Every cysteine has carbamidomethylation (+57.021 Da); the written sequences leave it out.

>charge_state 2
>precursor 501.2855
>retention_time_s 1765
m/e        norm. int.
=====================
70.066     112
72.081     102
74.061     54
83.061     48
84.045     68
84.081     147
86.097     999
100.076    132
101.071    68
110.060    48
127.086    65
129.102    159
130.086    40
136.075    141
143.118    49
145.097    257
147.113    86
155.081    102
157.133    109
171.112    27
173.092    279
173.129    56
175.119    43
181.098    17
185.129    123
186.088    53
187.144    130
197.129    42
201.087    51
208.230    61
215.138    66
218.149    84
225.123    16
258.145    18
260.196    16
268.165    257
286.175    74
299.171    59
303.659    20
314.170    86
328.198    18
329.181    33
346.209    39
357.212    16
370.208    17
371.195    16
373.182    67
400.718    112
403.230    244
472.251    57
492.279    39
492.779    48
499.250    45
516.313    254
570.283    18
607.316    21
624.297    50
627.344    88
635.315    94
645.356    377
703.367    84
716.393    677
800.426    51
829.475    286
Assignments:
147.11: y1
218.15: y2
346.21: y3
403.23: y4
516.31: y5
645.36: y6
716.39: y7
829.48: y8
173.09: b2
286.18: b3
357.21: b4
129.10: y1-H2O
130.09: y1-NH3
328.20: y3-H2O
329.18: y3-NH3
627.34: y6-H2O
155.08: b2-H2O
268.17: b3-H2O
145.10: a2
492.28: precursor-H2O++
143.12: LG-CO internal
157.13: LA-CO internal
171.11: LG internal
185.13: LA internal
186.09: GQ internal
187.14: TL-CO internal
197.13: TL-H2O internal
201.09: AE internal
215.14: TL internal
299.17: LGQ internal
314.17: LAE internal
370.21: LGQA internal
371.20: AELG internal
74.06: imm(T)
84.05: imm(E-H2O)
84.08: imm(K-NH3)
86.10: imm(L/I)
101.07: imm(Q)
492.78: precursor-H2O++ isotope
Best candidate: ATLAELGQAK
Posterior probability: 99%
Calculated monoisotopic mass: 1000.5553 Da | Share of listed intensity explained: 79% | Bond coverage: 8 of 9 | Neutral mass: 1000.556 Da

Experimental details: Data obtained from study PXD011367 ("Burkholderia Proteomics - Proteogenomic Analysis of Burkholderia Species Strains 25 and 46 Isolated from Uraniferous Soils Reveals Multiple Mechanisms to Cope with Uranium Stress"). The sample analysed here came from Burkholderia sp. H5.7(2011). The sample: strain: SRS-46; genome: SAMN08567954; material: cells; treatment: untreated (no uranium); dose: 0 µM uranium; time: 1 day; medium: 4 M medium with 0.04% yeast extract. Digestion protease: trypsin. Tandem mass spectra were obtained on Q Exactive.